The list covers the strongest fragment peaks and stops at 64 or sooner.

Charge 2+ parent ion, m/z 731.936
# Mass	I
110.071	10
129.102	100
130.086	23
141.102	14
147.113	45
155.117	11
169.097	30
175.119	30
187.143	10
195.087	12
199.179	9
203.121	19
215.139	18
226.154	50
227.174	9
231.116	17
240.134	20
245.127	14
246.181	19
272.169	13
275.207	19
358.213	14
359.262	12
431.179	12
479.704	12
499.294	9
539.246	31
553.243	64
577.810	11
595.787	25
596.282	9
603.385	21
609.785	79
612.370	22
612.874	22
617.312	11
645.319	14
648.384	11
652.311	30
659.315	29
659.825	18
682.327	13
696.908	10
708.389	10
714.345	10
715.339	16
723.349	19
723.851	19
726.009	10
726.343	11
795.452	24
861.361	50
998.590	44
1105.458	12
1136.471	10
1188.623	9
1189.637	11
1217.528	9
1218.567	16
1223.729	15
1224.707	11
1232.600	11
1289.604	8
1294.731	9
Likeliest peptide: APAPKPELIAAEKK, 90%
Chemical formula: C67H115N17O19
Calculated mass: 1461.8555 Da
Source protein: CD2-associated protein (CD2AP, Q9Y5K6)
Species: Homo sapiens
Ion assignments: 147.11: y1 +K; 275.21: y2 +K; 998.59: y9; 1223.73: y11 +PK; 612.37: y11^2; 169.10: b2 +AP; 240.13: b3 +A; 129.10: y1-18; 130.09: y1-17; 141.10: a2; 612.87: y11^2 isotope

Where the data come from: The study covers Homo sapiens and Mus musculus. Digestion of the proteins employed trypsin. MS instrument: Q Exactive.